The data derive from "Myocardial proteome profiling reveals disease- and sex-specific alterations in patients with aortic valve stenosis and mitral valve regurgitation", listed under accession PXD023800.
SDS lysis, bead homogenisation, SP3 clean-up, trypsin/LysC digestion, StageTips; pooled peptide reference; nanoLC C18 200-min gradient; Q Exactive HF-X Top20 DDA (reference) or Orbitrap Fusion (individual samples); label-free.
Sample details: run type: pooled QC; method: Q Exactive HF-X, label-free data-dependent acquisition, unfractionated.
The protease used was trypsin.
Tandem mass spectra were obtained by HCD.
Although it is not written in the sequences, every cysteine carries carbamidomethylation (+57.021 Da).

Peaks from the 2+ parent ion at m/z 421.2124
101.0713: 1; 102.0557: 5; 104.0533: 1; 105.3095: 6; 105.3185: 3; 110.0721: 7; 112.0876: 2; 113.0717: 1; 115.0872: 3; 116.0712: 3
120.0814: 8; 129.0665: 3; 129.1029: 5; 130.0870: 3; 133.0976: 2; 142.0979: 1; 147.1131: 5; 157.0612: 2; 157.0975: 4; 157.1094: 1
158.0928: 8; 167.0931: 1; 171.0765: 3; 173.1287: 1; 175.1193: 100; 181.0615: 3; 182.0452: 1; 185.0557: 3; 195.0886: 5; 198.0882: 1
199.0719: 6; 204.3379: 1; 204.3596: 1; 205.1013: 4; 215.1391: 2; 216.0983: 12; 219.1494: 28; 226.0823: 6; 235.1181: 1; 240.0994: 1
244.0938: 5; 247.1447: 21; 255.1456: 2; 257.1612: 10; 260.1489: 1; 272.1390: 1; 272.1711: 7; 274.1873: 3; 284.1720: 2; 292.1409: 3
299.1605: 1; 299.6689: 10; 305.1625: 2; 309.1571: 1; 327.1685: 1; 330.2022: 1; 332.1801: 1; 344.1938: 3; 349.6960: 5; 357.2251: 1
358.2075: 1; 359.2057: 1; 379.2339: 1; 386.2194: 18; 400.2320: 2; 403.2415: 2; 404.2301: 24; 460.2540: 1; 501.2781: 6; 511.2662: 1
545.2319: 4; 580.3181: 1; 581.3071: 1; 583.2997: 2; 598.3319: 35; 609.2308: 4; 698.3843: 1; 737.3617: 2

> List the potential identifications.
{"NEPTQPR": "very strong, 98%"}

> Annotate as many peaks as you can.
y1+ = 175.1193, y5+ = 598.3319, a2+ = 216.0983, y5++ = 299.6689, y1-NH3+ = 158.0928, y2+ = 272.1711, y4+ = 501.2781, b2-H2O+ = 226.0823, immonium E = 102.0557, b2+ = 244.0938, immonium R-NH3 = 112.0876, y3+ = 400.2320, y2-NH3+ = 255.1456, PTQ-H2O internal = 309.1571, y5-NH3+ = 581.3071, y5-H2O+ = 580.3181, y1-H2O+ = 157.1094, PTQ internal = 327.1685, immonium Q = 101.0713

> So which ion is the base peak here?
m/z 175.1193 = y1+; the last residue (R), charge 1+.

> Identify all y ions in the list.
y1, y2, y3, y4 and y5.

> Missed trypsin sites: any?
No site was missed.

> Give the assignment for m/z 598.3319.
The ion at m/z 598.3319 is y5+, corresponding to the last 5 residues (PTQPR), charge 1+.